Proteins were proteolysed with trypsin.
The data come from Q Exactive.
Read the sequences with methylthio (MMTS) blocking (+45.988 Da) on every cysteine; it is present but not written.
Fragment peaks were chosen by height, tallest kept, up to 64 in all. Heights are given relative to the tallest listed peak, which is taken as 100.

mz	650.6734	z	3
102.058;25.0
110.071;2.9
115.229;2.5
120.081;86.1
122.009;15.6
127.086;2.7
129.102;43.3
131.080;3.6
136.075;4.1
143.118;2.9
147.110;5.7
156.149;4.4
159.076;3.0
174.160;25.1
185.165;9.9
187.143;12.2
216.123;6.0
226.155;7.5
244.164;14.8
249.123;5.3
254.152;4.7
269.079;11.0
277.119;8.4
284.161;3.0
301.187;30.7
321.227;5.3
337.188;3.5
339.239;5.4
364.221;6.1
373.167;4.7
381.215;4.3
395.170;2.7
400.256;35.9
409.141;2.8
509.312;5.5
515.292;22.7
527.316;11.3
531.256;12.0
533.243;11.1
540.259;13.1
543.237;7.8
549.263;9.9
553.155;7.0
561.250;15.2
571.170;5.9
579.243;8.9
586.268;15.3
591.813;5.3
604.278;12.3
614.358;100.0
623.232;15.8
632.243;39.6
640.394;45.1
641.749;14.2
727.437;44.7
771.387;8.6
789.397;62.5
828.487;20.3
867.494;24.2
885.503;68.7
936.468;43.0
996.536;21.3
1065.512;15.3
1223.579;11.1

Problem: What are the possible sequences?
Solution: KPLSTICFEGTIVDVGPK
Match confidence: almost certain, 99%

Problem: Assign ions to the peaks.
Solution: 147.11 -> y1, 244.16 -> y2, 301.19 -> y3, 400.26 -> y4, 614.36 -> y6, 727.44 -> y7, 364.22 -> y7²⁺, 828.49 -> y8, 885.50 -> y9, 226.16 -> b2, 339.24 -> b3, 527.32 -> b5, 640.39 -> b6, 789.40 -> b7, 936.47 -> b8, 1065.51 -> b9, 1223.58 -> b11, 129.10 -> y1-H2O, 284.16 -> y3-NH3, 867.49 -> y9-H2O, 996.54 -> y10-H2O, 321.23 -> b3-H2O, 509.31 -> b5-H2O, 771.39 -> b7-H2O, 131.08 -> internal GT-CO, 159.08 -> internal GT, 249.12 -> internal FE-CO, 254.15 -> internal VGP, 277.12 -> internal FE, 120.08 -> imm F

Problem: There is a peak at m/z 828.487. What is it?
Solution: The peak at m/z 828.487 is the ion y8, which here means the last 8 residues (TIVDVGPK), charge 1+.

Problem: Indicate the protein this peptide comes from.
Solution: Protein ZPS1 (ZPS1, Q12512), residues 160 to 177.